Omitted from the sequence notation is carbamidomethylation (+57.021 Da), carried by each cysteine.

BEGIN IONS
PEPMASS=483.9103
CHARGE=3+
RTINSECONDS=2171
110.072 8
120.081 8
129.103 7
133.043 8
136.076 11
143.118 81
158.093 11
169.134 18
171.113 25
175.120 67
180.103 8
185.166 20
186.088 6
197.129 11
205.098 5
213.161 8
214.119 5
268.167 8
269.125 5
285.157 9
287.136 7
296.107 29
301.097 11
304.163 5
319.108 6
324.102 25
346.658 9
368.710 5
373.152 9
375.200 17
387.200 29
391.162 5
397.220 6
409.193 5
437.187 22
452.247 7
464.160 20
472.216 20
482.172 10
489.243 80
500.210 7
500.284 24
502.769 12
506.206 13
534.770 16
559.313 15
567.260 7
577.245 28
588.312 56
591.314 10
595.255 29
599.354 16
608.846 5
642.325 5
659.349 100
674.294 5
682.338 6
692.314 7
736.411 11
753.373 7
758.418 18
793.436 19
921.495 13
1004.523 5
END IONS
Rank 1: CYISAPVAVNAER
Confidence: 99%
PTMs: only the fixed ones | Mass error: +0.6 ppm | Intensity explained: 68% | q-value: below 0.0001 | Species: Gibberella zeae
Fragment annotation: 133.04: a1+, 136.08: Imm-Y, 143.12: internal VA-CO, 158.09: y1-NH3+, 169.13: internal PV-CO, 171.11: internal VA, 175.12: y1+, 186.09: internal NA, 197.13: internal PV, 214.12: internal VN, 268.17: internal APV, 285.16: internal AVN, 287.14: y2-NH3+, 296.11: a2+, 304.16: y2+, 324.10: b2+, 375.20: y3+, 409.19: a3+, 437.19: b3+, 472.22: y4-NH3+, 489.24: y4+, 506.21: b4-H2O+, 567.26: a5+, 577.25: b5-H2O+, 588.31: y5+, 595.26: b5+, 642.33: y6-NH3+, 659.35: y6+, 674.29: b6-H2O+, 692.31: b6+, 758.42: y7+

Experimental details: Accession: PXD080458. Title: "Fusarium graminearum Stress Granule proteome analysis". In terms of species, the sample is from Fusarium graminearum. Recorded for this sample: extract: stress granule-enriched fraction. The protease used was trypsin. Instrument of acquisition: Q Exactive.